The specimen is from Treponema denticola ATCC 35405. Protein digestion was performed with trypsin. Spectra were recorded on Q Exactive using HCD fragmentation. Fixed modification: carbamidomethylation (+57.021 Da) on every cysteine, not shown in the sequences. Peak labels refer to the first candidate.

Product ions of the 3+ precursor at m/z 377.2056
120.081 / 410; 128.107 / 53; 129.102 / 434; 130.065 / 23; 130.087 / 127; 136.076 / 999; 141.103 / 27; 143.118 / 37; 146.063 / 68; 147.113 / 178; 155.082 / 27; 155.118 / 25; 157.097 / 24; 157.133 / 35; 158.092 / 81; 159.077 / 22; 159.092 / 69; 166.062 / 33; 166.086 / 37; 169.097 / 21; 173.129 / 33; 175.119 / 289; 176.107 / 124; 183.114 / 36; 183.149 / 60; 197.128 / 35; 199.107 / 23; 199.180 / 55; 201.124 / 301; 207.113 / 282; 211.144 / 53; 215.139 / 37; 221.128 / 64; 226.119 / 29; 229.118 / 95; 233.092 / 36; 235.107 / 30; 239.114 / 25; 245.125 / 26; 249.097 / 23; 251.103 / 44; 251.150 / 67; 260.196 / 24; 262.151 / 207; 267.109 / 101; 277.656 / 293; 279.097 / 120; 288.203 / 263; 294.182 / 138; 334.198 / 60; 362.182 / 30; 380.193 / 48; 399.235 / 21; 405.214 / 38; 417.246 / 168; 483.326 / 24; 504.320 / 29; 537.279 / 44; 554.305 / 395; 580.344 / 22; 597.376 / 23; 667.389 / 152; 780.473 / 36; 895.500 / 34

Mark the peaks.
| m/z | ion |
|---|---|
| 175.12 | y1 +R |
| 288.20 | y2 +I |
| 417.25 | y3 +E |
| 554.31 | y4 +H |
| 277.66 | y4++ |
| 667.39 | y5 +I |
| 334.20 | y5++ |
| 780.47 | y6 +L |
| 895.50 | y7 +D |
| 235.11 | b2 +AY |
| 158.09 | y1-NH3 |
| 399.24 | y3-H2O |
| 537.28 | y4-NH3 |
| 207.11 | a2 |
| 201.12 | int(DL-CO) |
| 229.12 | int(DL) |
| 239.11 | int(HE-CO) |
| 249.10 | int(HE-H2O) |
| 251.10 | int(YD-CO) |
| 251.15 | int(IH) |
| 267.11 | int(HE) |
| 279.10 | int(YD) |
| 362.18 | int(IHE-H2O) |
| 380.19 | int(IHE) |
| 136.08 | imm Y |

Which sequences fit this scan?
AYDLIHEIR
Confidence: 0.99

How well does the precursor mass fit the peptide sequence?
The m/z calculates to 377.2049, so the error is +2.0 ppm.